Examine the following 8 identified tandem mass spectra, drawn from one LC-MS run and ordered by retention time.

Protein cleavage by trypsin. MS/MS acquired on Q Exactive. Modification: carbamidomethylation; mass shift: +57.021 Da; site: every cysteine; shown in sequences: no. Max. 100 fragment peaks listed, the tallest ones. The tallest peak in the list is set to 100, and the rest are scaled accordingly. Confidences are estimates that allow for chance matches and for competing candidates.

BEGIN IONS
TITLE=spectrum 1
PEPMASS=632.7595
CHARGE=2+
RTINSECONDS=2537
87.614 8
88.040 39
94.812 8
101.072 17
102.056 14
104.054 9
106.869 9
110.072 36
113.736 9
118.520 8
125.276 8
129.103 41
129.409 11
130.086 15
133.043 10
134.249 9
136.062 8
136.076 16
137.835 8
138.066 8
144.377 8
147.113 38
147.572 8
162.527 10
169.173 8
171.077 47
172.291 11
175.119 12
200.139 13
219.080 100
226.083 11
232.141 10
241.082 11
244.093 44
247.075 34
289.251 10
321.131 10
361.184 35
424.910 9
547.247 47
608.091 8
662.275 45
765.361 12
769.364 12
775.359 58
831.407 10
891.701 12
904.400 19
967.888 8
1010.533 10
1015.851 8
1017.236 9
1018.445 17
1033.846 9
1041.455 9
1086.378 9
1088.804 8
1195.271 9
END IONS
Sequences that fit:
* DMNELDADEGR (prob. 99%)
Modifications: none
Theoretical neutral mass: 1263.5037 Da
Assigned peaks: a2 = 219.080, y7 = 775.359, y5 = 547.247, y6 = 662.275, int NE = 244.093, a1 = 88.040, y3 = 361.184, b2 = 247.075, y8 = 904.400, y9 = 1018.445, Imm-E = 102.056, y1 = 175.119, int NE-H2O = 226.083, y2 = 232.141, Imm-M = 104.054

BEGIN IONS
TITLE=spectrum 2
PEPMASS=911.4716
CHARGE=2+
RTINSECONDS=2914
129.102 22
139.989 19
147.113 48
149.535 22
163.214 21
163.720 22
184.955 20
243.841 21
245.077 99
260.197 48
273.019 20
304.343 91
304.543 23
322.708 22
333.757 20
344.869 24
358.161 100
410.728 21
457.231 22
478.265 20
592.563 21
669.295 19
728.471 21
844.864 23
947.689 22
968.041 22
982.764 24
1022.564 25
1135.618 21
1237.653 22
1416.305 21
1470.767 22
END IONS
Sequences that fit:
* DELVQSQHEQSPAIIK (prob. 90%)
Modifications: none
Theoretical neutral mass: 1820.9268 Da
Assigned peaks: b3 = 358.161, b2 = 245.077, y2 = 260.197, y1 = 147.113, y9 = 1022.564, b4 = 457.231, y1-H2O = 129.102, y11 = 1237.653

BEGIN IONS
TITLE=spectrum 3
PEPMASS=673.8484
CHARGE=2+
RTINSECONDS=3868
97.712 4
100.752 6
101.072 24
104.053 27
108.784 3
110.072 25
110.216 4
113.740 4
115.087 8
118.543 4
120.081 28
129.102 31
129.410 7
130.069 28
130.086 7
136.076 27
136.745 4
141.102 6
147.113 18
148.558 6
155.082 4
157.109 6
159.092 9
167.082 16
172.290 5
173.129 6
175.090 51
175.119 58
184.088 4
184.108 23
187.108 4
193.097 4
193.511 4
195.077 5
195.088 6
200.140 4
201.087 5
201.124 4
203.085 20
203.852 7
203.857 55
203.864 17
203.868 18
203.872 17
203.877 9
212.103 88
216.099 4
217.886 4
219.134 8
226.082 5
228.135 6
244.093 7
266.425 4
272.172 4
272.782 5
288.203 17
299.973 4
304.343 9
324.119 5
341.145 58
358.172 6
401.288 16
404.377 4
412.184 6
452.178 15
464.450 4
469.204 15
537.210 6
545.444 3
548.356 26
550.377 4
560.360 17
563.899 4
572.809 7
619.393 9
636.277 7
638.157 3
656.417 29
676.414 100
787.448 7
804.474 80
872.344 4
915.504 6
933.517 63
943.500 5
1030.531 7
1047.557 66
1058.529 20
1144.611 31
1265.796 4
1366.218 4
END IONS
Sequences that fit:
* MAPNEQGAFLIR (prob. 99%)
Modifications: none
Theoretical neutral mass: 1345.6813 Da
Assigned peaks: y6 = 676.414, int PN = 212.103, y7 = 804.474, y9 = 1047.557, y8 = 933.517, y1 = 175.119, int PNE = 341.145, a2 = 175.090, y10 = 1144.611, Imm-F = 120.081, Imm-M = 104.053, y4 = 548.356, Imm-Q = 101.072, int PN-CO = 184.108, b2 = 203.085, y2 = 288.203, y3 = 401.288, int PNEQ = 469.204, y5 = 619.393, y10++ = 572.809, y9-NH3 = 1030.531, int NE = 244.093, y7-NH3 = 787.448, y1-H2O = 157.109, y8-H2O = 915.504, int APNE = 412.184, int NE-H2O = 226.082, int NE-CO = 216.099

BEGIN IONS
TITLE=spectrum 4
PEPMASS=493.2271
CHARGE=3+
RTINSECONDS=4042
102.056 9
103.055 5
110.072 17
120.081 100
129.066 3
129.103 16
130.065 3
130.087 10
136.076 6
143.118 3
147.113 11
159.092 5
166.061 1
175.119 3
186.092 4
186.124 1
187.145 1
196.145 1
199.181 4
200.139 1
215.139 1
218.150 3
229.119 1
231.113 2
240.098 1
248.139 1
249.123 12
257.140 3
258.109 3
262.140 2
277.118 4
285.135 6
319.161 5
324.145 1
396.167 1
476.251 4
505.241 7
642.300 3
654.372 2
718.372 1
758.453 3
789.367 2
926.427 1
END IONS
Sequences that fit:
* FEQFHFHWGDK (prob. 99%)
Modifications: none
Theoretical neutral mass: 1476.6575 Da
Assigned peaks: Imm-F = 120.081, Imm-H = 110.072, y1-H2O = 129.103, a2 = 249.123, y1 = 147.113, y1-NH3 = 130.087, Imm-E = 102.056, y4 = 505.241, int FH = 285.135, Imm-W = 159.092, y3 = 319.161, b2 = 277.118, y5 = 642.300, int EQ = 258.109, int FH-CO = 257.140, y6 = 789.367, y2 = 262.140, int HW = 324.145, int EQ-H2O = 240.098, y7 = 926.427

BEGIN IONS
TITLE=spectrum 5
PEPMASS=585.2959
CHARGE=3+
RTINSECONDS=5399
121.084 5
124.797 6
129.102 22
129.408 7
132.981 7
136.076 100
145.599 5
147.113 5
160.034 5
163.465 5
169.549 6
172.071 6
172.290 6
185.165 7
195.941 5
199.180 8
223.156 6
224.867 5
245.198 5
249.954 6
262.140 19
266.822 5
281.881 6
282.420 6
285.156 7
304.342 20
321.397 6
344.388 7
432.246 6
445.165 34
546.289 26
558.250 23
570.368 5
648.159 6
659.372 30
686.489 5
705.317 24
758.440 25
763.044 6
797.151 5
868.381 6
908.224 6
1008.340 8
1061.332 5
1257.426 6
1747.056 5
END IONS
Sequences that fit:
* CFHIFYQVLNGLDK (prob. 99%)
Modifications: only the fixed ones
Theoretical neutral mass: 1752.8658 Da
Assigned peaks: Imm-Y = 136.076, b3 = 445.165, y6 = 659.372, y5 = 546.289, y7 = 758.440, b5 = 705.317, b4 = 558.250, y1-H2O = 129.102, y2 = 262.140, int LNG = 285.156, b6 = 868.381, y4 = 432.246, int NG = 172.071, y1 = 147.113

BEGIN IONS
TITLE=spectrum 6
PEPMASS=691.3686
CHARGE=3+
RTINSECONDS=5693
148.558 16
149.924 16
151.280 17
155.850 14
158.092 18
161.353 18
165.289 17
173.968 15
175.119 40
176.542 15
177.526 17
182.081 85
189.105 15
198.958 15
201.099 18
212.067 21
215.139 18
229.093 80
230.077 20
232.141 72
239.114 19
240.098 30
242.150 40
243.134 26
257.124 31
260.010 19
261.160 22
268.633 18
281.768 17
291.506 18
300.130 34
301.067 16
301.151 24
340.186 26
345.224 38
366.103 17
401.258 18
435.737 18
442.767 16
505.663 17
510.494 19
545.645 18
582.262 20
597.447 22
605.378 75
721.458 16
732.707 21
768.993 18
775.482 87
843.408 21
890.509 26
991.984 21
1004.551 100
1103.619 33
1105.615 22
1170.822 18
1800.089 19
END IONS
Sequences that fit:
* NNAQTALQQVNDGLFLLGR (prob. 99%)
Modifications: none
Theoretical neutral mass: 2071.0811 Da
Assigned peaks: y9 = 1004.551, y7 = 775.482, b2 = 229.093, y5 = 605.378, y2 = 232.141, y1 = 175.119, int LQ = 242.150, y3 = 345.224, b3 = 300.130, y10 = 1103.619, int QQ = 257.124, y8 = 890.509, int AQT = 301.151, int LF = 261.160, b2-NH3 = 212.067, b6-H2O = 582.262, int ND = 230.077, a2 = 201.099, y1-NH3 = 158.092

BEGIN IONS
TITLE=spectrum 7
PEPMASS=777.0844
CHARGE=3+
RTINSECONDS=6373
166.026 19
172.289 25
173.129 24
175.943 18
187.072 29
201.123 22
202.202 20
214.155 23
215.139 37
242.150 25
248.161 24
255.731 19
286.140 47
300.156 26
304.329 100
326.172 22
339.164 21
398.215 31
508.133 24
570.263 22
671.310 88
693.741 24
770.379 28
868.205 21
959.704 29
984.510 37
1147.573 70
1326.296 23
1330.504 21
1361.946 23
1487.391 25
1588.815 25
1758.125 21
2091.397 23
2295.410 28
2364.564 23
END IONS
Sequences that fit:
* VGELTLQINTLYTLVTGDHNK (prob. 90%)
Modifications: none
Theoretical neutral mass: 2328.2325 Da
Assigned peaks: y6 = 671.310, y10 = 1147.573, b3 = 286.140, y9 = 984.510, y3 = 398.215, y7 = 770.379, int GEL = 300.156, y5 = 570.263

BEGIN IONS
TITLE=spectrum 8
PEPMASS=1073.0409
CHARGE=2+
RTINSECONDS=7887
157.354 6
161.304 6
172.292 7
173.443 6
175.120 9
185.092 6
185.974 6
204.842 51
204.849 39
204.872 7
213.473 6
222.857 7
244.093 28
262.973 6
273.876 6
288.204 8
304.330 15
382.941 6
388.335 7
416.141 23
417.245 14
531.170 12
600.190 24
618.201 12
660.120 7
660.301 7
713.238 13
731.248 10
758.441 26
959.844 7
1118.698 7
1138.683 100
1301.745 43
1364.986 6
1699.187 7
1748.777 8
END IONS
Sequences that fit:
* (+42.01)-AAGDGDDSLYPIAVLIDELR (prob. 90%)
Modifications: acetylation on the N-terminus
Theoretical neutral mass: 2144.0637 Da
Assigned peaks: y10 = 1138.683, y11 = 1301.745, int AGD = 244.093, y6 = 758.441, y3 = 417.245, b8-H2O = 713.238, b8 = 731.248, y1 = 175.120, y2 = 288.204, b2 = 185.092